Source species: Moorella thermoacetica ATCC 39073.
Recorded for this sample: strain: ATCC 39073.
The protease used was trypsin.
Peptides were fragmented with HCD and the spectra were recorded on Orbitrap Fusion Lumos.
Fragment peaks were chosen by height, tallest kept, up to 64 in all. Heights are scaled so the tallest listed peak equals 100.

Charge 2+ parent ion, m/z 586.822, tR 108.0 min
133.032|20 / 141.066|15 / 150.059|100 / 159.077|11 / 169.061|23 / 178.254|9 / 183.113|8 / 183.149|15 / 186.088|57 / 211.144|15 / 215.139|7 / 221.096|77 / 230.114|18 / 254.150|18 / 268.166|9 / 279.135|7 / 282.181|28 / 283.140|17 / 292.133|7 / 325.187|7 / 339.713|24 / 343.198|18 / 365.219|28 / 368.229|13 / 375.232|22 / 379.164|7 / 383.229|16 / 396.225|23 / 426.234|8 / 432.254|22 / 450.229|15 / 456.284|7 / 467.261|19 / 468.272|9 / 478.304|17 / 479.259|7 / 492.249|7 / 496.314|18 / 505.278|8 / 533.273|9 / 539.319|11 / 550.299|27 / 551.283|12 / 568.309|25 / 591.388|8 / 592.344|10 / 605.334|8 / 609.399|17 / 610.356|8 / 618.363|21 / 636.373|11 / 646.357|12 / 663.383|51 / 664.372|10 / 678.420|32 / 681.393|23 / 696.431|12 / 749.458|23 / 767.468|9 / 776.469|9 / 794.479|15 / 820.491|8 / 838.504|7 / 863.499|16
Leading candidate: ANPLATILSAAM
Confidence: 0.99
Modified residues: none; Formula: C51H89N13O16S; Calculated monoisotopic mass: 1171.6271 Da; Matched intensity: 64%; Cleavages seen: 10 of 11; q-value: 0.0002; Specificity: one end was not made by the enzyme
Identified fragments:
mz,ion
150.059,y1 +M
221.096,y2 +A
292.133,y3 +A
379.164,y4 +S
492.249,y5 +L
605.334,y6 +I
186.088,b2 +AN
283.140,b3 +P
396.225,b4 +L
467.261,b5 +A
568.309,b6 +T
681.393,b7 +I
794.479,b8 +L
169.061,b2-NH3
550.299,b6-H2O
551.283,b6-NH3
663.383,b7-H2O
664.372,b7-NH3
776.469,b8-H2O
863.499,b9-H2O
368.229,a4
141.066,internal SA-H2O
159.077,internal SA
183.149,internal PL-CO
211.144,internal PL
215.139,internal TI
230.114,internal SAA
282.181,internal PLA
325.187,internal NPL
343.198,internal LSAA
383.229,internal PLAT
496.314,internal PLATI
609.399,internal PLATIL